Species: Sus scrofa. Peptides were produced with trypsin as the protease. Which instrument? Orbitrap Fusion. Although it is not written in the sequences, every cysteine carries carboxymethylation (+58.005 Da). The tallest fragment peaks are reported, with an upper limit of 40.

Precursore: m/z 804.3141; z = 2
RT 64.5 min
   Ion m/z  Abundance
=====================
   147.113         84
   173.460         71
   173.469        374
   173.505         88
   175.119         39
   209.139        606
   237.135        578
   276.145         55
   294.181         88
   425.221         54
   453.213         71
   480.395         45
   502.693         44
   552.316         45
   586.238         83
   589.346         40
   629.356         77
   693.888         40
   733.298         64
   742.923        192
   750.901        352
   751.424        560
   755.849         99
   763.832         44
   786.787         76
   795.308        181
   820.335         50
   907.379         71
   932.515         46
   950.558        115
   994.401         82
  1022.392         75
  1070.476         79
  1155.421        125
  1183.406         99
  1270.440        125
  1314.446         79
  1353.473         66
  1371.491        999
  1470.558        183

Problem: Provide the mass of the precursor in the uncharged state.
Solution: Evaluating 2 × (m/z − 1.00728) gives 1606.614 Da.

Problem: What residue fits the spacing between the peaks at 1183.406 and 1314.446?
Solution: Between the peaks lies a gap of 131.040, matching methionine (M), for which the residue mass is 131.040.

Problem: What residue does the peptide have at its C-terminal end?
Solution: Lysine, i.e. K.

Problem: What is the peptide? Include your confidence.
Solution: HVTDCSSSFCMFK
Confidence in the match: 99%

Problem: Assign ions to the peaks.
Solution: 147.11 = y1+, 209.14 = a2+, 237.14 = b2+, 294.18 = y2+, 425.22 = y3+, 453.21 = b4+, 502.69 = b9-H2O++, 586.24 = y4+, 733.30 = y5+, 795.31 = precursor-H2O++, 820.34 = y6+, 907.38 = y7+, 994.40 = y8+, 1022.39 = b9+, 1155.42 = y9+, 1183.41 = b10+, 1270.44 = y10+, 1314.45 = b11+, 1353.47 = y11-H2O+, 1371.49 = y11+, 1470.56 = y12+

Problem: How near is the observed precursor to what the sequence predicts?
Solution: Expected m/z 804.3124; deviation +2.1 ppm.

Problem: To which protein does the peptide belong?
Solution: Serotransferrin (TF, P09571), residues 620 to 632; number of other genes with the same peptide: 23.